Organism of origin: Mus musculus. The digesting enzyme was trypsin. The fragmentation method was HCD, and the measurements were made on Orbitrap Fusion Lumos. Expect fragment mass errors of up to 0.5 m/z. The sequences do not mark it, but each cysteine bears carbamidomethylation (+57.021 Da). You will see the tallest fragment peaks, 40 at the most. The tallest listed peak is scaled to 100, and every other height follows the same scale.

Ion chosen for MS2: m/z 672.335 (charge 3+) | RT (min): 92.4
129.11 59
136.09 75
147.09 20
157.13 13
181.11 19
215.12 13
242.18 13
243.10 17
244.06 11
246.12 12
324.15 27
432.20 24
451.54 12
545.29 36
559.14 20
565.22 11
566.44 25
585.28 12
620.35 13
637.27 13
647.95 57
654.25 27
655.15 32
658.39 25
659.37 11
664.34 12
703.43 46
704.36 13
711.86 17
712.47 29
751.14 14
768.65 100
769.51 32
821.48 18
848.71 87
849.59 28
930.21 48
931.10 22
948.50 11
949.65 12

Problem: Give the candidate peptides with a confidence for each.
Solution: GVYCLQYDDDKIISGLR
Probability correct: 0.99
Also possible: n/a

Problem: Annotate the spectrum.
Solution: 129.11 is a2; 136.09 is immonium Y; 157.13 is b2; 432.20 is y4; 451.54 is y8^2; 545.29 is y5; 565.22 is a5; 566.44 is y10^2; 620.35 is y15^3; 647.95 is y11^2; 658.39 is y6; 659.37 is y6 13C; 711.86 is y12^2; 768.65 is y13^2; 848.71 is y14^2; 930.21 is y15^2

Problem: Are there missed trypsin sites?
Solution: 1 missed, following K11.